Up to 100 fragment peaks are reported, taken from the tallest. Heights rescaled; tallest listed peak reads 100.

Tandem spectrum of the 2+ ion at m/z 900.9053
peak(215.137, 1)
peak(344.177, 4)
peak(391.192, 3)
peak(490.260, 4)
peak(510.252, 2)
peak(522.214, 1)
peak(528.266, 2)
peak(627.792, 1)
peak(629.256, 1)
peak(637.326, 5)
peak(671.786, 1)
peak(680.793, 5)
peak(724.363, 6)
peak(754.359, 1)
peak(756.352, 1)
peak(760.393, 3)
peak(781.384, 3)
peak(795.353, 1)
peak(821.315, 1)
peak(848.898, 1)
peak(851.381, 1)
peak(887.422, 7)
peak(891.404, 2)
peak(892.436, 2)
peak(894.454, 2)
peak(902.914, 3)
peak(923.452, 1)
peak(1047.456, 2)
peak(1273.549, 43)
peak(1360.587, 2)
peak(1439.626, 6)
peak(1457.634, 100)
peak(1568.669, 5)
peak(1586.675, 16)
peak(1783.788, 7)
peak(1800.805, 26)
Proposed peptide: TLEPSPEC(cam)YSFVESR
Certainty: very strong
Modified residues: carbamidomethylation on C8 | Calculated monoisotopic mass: 1799.8036 Da | Precursor mass error: -4.2 ppm | Intensity explained: 88% | Stretches of unproven order: T1-L2, P6-E7, E13-R15
Fragment annotation:
  1457.634 y12
  1273.549 y10
  1800.805 p
  1586.675 y13
  887.422 y7
  724.363 y6
  1439.626 y12-H2O
  680.793 y11++
  637.326 y5
  1568.669 y13-H2O
  490.260 y4
  344.177 b3
  391.192 y3
  1047.456 y8
  510.252 b5-H2O
  1360.587 y11
  528.266 b5
  671.786 y11-H2O++
  215.137 b2
  754.359 b7

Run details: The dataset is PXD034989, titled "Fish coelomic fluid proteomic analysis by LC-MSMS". Proteins were cut into peptides with trypsin. Analysis was carried out on timsTOF Pro.